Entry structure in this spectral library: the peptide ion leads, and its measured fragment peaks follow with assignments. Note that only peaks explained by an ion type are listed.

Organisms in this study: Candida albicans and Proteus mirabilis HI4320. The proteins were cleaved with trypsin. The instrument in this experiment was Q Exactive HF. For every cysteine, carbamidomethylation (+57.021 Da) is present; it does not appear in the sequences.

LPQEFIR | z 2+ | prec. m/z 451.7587
120.081, 43 [imm(F)];
158.093, 22 [y1-NH3];
175.119, 80 [y1];
183.150, 23 [a2];
198.125, 13 [PQ-CO internal];
211.144, 10 [b2];
226.120, 31 [PQ internal];
271.178, 14 [y2-NH3];
288.204, 14 [y2];
435.273, 27 [y3];
564.314, 89 [y4];
675.354, 35 [y5-NH3];
692.372, 100 [y5];
789.428, 46 [y6]
Assignment confidence: high, 98%

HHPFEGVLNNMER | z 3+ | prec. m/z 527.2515
120.081, 100 [imm(F)];
175.119, 36 [y1];
275.125, 60 [b2];
435.203, 10 [y3];
549.245, 16 [y4];
646.254, 8 [y5-NH3];
663.287, 32 [y5];
705.307, 17 [b6];
776.370, 22 [y6]
Assignment confidence: high, 99%

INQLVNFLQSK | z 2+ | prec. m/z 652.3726
120.081, 100 [imm(F)];
129.103, 70 [y1-H2O];
130.087, 31 [y1-NH3];
147.113, 44 [y1];
200.139, 22 [a2];
211.107, 17 [b2-NH3];
228.134, 56 [b2];
234.146, 18 [y2];
339.165, 16 [b3-NH3];
345.178, 23 [y3-NH3];
356.191, 34 [b3];
361.190, 22 [VNF internal];
362.204, 19 [y3];
475.288, 25 [y4];
736.401, 25 [y6];
835.463, 39 [y7]
Assignment confidence: high, 99%

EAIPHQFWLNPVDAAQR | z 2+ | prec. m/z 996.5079
159.092, 6 [imm(W)];
173.092, 7 [a2];
175.119, 18 [y1];
183.076, 7 [b2-H2O];
201.087, 20 [b2];
207.124, 28 [PH-CO internal];
235.119, 100 [PH internal];
266.124, 12 [HQ internal];
296.159, 4 [b3-H2O];
314.171, 4 [b3];
363.178, 35 [PHQ internal];
374.214, 7 [y3];
445.252, 66 [y4];
510.243, 9 [PHQF internal];
548.287, 4 [b5];
560.277, 8 [y5];
658.329, 6 [b6-H2O];
676.337, 4 [b6];
696.326, 6 [PHQFW internal];
756.399, 39 [y7];
809.411, 7 [PHQFWL internal];
853.417, 5 [y8-NH3];
870.445, 22 [y8];
983.533, 18 [y9];
1169.606, 19 [y10];
1316.674, 25 [y11];
1427.707, 8 [y12-NH3];
1444.724, 15 [y12];
1581.782, 6 [y13]
Assignment confidence: high, 99%

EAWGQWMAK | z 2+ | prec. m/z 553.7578
129.102, 29 [y1-H2O];
130.086, 17 [y1-NH3];
147.113, 29 [y1];
159.092, 100 [imm(W)];
173.092, 16 [a2];
183.077, 11 [b2-H2O];
200.141, 7 [y2-H2O];
201.124, 54 [y2-NH3];
218.150, 18 [y2];
349.193, 14 [y3];
372.166, 17 [WGQ internal];
535.273, 13 [y4];
720.355, 17 [y6]
Assignment confidence: high, 99%